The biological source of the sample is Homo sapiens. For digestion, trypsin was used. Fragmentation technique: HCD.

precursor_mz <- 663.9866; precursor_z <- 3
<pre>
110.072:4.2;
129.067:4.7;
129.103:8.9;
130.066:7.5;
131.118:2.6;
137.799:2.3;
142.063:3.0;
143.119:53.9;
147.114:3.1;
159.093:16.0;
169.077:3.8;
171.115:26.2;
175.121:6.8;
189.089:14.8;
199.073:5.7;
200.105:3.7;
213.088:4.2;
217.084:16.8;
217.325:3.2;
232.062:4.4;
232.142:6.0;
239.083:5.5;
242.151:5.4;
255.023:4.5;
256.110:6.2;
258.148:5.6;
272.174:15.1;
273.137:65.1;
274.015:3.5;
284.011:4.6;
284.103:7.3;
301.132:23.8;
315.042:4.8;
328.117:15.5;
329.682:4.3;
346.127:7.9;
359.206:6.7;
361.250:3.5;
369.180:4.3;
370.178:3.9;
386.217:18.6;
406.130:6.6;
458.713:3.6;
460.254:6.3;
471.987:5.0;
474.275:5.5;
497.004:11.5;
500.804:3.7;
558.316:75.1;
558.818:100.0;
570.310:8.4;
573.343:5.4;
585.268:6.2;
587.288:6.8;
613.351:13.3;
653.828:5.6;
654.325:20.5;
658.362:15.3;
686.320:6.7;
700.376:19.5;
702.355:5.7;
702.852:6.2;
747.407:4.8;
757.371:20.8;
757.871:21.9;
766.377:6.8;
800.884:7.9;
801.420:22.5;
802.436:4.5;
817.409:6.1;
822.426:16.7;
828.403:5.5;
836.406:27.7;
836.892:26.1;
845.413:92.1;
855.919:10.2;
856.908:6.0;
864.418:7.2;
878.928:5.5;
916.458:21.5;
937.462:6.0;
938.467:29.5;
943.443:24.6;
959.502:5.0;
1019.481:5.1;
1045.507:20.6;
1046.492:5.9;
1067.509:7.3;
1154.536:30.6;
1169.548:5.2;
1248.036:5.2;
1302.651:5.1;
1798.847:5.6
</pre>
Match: NWGTQTEKEDTSNINPR, 99%
Elemental formula: C82H128N26O32; Theoretical neutral mass: 1988.9188 Da; Protein match: M-phase phosphoprotein 9 (MPHOSPH9, Q99550); Taxon: Homo sapiens; Precursor neutral mass: 1988.938 Da
Peak identities: 159.093 Imm-W | 175.121 y1 | 272.174 y2 | 273.137 a2 | 284.103 b2-NH3 | 301.132 b2 | 328.117 int EDT-H2O | 346.127 int EDT | 386.217 y3 | 587.288 y10++ | 613.351 y5 | 700.376 y6 | 702.355 y12++ | 702.852 y12++ M+1 | 757.371 y13-H2O++ | 757.871 y13-NH3++ | 766.377 y13++ | 801.420 y7 | 836.406 y15-H2O++ | 836.892 y15-NH3++ | 845.413 y15++ | 916.458 y8 | 938.467 y16++ | 1045.507 y9 | 1302.651 y11